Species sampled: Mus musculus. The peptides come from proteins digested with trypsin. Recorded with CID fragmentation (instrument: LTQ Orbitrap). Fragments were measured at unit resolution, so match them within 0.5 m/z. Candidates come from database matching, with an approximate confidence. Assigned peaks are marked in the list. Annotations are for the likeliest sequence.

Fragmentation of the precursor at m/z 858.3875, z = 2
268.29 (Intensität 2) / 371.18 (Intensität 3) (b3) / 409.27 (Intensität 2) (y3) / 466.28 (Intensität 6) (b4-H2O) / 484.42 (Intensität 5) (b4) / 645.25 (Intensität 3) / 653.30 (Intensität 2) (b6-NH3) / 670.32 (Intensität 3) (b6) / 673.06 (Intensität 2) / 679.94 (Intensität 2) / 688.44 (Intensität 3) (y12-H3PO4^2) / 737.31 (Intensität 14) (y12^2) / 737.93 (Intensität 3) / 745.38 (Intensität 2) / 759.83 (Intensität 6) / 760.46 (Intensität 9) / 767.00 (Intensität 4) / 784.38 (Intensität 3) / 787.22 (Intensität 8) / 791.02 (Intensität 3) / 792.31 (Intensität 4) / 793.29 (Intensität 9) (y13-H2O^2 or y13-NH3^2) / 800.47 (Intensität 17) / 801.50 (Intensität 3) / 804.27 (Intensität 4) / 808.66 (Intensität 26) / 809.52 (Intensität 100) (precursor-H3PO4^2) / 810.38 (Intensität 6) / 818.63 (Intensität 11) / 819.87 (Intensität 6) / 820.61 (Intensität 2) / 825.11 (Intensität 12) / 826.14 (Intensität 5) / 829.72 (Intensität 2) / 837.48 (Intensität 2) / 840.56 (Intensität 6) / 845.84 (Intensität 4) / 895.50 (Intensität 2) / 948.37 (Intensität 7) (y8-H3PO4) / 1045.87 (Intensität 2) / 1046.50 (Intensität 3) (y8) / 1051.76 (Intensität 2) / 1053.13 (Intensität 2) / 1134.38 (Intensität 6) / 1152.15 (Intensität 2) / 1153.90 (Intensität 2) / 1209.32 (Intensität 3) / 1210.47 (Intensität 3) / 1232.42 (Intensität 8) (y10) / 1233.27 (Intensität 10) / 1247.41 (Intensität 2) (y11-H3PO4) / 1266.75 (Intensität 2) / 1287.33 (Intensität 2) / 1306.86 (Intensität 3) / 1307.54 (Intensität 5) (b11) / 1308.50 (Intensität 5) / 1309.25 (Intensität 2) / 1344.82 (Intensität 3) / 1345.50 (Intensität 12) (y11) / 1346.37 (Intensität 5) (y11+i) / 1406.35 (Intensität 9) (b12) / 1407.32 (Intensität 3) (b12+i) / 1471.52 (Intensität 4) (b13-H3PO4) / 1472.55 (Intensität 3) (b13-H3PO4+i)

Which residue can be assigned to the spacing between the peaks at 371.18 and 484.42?
A residue mass of 113.08, that of leucine or isoleucine (L/I), matches the observed gap of 113.24.

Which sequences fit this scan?
1. IEKIGEGT(+79.97)Y(+79.97)GVVYK (confident, 98%)